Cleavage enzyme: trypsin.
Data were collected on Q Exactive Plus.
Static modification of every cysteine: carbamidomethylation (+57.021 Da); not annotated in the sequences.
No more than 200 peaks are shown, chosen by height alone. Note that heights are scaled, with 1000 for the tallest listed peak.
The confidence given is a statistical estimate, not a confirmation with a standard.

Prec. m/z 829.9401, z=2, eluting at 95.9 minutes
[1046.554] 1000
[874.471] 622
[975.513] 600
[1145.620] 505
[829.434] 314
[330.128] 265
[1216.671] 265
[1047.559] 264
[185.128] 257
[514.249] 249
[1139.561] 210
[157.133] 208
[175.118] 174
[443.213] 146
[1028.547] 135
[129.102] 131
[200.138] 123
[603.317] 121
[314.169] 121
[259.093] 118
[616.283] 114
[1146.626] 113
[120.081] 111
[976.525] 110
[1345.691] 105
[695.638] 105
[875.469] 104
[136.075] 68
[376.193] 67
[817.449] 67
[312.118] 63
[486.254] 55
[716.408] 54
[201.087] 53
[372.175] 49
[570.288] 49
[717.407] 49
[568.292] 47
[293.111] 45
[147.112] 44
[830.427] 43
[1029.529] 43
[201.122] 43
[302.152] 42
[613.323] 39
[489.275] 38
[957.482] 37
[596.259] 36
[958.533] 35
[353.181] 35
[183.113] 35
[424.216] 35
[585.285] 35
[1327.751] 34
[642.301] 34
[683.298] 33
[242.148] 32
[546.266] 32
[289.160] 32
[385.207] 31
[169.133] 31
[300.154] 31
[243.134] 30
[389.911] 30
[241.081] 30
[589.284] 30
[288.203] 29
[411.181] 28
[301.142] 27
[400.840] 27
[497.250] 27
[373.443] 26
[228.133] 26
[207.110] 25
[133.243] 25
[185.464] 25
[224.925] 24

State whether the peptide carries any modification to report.
No modifications to list.

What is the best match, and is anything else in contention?
1) ALEEAVATGTLNLSNR	firm

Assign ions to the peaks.
175.118 -> y(1); 289.160 -> y(2); 376.193 -> y(3); 489.275 -> y(4); 603.317 -> y(5); 716.408 -> y(6); 817.449 -> y(7); 874.471 -> y(8); 975.513 -> y(9); 1046.554 -> y(10); 1145.620 -> y(11); 1216.671 -> y(12); 1345.691 -> y(13); 185.128 -> b(2); 314.169 -> b(3); 443.213 -> b(4); 514.249 -> b(5); 613.323 -> b(6); 1028.547 -> y(10)-18; 1029.529 -> y(10)-17; 157.133 -> a(2); 486.254 -> a(5); 183.113 -> internal-LS-18; 200.138 -> internal-LN-28; 201.087 -> internal-EA; 201.122 -> internal-LS; 228.133 -> internal-LN; 241.081 -> internal-EE-18; 242.148 -> internal-AVA; 243.134 -> internal-LE; 259.093 -> internal-EE; 300.154 -> internal-EAV; 312.118 -> internal-EEA-18; 330.128 -> internal-EEA; 372.175 -> internal-LEE; 717.407 -> y(6) iso1; 875.469 -> y(8) iso1; 1047.559 -> y(10) iso1; 1146.626 -> y(11) iso1

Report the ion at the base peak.
The m/z 1046.554 peak is y(10), meaning the last 10 residues (ATGTLNLSNR), charge 1+.

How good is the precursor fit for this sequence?
The calculated m/z equals 829.9390; accordingly, the error equals +1.3 ppm.

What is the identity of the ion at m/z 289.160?
m/z 289.160: y(2), the last 2 residues (NR), charge 1+.